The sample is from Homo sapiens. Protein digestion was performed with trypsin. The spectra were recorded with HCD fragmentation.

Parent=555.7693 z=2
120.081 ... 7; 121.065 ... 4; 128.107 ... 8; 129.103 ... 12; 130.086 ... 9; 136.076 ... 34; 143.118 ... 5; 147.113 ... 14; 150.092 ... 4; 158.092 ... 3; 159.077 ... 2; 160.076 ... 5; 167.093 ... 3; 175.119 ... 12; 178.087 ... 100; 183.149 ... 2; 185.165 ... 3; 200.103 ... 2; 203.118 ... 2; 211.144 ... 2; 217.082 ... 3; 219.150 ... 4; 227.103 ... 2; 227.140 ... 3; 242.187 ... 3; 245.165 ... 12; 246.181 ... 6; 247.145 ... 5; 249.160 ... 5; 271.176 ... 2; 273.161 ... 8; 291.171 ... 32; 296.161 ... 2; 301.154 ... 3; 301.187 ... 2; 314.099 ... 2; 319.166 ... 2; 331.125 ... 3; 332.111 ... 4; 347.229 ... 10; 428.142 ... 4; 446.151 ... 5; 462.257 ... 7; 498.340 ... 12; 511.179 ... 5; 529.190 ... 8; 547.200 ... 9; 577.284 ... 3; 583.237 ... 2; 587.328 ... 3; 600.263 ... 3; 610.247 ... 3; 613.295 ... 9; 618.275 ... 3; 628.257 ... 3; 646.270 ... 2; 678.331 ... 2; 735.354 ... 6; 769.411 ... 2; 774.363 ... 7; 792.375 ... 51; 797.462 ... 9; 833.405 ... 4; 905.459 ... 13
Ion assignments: 147.113 y1 +K, 246.181 y2 +V, 347.229 y3 +T, 462.257 y4 +D, 577.284 y5 +D, 678.331 y6 +T, 735.354 y7 +G, 792.375 y8 +G, 905.459 y9 +L, 319.166 b2 +[Acetyl]-YL, 129.103 y1-H2O, 130.086 y1-NH3, 774.363 y8-H2O, 301.154 b2-H2O, 178.087 a1, 291.171 a2, 159.077 GT internal, 217.082 TD internal, 314.099 TDD-H2O internal, 331.125 GGTD internal, 332.111 TDD internal, 136.076 immonium Y
Ranked matches:
* [Acetyl]-YLGGTDDTVK | 99%
Modified residues: acetylation on the N-terminus
Elemental formula: C48H75N11O19
Precursor mass error: -0.0 ppm
Source protein: Liver carboxylesterase 1 (CES1, P23141)
Position in protein: 403-412
Species: Homo sapiens
Stretches of unproven order: none